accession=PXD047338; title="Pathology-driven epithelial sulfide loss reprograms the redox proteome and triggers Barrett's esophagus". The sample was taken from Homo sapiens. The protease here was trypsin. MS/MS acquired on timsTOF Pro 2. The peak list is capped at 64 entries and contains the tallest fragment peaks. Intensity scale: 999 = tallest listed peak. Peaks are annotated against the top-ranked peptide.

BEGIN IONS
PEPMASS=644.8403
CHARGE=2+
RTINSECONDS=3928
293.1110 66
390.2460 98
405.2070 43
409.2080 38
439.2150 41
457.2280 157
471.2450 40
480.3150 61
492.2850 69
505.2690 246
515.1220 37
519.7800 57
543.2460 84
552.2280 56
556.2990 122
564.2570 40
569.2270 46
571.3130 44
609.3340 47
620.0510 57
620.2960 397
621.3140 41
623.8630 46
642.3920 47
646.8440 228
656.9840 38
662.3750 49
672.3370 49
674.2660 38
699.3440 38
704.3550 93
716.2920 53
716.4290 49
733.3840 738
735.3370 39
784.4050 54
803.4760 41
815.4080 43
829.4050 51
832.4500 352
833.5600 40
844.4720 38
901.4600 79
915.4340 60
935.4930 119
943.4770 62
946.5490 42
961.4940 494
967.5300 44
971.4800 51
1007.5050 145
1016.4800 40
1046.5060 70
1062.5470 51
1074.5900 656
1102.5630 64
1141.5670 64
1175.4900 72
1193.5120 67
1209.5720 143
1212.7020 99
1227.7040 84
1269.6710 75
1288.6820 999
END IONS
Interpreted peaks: {"y3": 390.2460, "y4": 505.2690, "y5": 620.2960, "y6": 733.3840, "y7": 832.4500, "y8": 961.4940, "y9": 1074.5900, "b4": 457.2280, "b5": 556.2990, "b7": 784.4050, "y8-H2O": 943.4770, "b4-H2O": 439.2150}
Likeliest peptide: DVLEVLDDSRK
Match confidence: 99%
Monoisotopic mass: 1287.6670 Da
Error: -0.8 ppm
Bonds covered: 7 of 10
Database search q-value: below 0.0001
Taxon: Homo sapiens
Measured neutral mass: 1287.666 Da